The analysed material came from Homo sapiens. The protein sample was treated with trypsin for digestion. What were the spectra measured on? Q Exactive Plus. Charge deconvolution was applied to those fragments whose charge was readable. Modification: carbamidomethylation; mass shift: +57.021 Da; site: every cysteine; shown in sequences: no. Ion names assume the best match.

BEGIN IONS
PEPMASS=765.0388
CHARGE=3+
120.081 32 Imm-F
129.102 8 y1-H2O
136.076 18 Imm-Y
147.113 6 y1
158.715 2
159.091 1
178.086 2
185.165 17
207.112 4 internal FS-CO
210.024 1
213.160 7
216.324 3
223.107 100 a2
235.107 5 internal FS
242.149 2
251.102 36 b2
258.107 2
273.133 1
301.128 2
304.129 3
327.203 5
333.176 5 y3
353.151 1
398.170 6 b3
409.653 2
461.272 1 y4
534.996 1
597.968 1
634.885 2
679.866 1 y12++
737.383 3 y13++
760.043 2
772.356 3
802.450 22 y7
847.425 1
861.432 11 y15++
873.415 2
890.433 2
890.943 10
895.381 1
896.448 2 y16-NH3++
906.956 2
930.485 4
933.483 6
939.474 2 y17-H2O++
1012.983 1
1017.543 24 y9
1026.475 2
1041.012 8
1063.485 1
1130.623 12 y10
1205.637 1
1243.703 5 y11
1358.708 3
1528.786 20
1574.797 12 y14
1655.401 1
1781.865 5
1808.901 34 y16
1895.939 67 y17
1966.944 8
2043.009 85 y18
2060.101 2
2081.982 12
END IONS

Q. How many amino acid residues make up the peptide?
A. 20 amino acid residues.

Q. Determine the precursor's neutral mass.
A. The m/z less the proton mass (1.00728), all multiplied by 3, is 2292.095 Da.

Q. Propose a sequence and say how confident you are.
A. SYFSSFTDDIISQPMLKGEK
Chance of being right: 0.99

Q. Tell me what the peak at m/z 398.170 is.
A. The peak at m/z 398.170 belongs to b3, i.e. the first 3 residues (SYF), charge 1+.

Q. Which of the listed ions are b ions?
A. b2 and b3.

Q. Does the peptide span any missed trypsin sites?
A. 1 in total, after K17.

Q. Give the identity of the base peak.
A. Assignment for m/z 223.107: a2, i.e. the first 2 residues (SY), charge 1+, minus CO.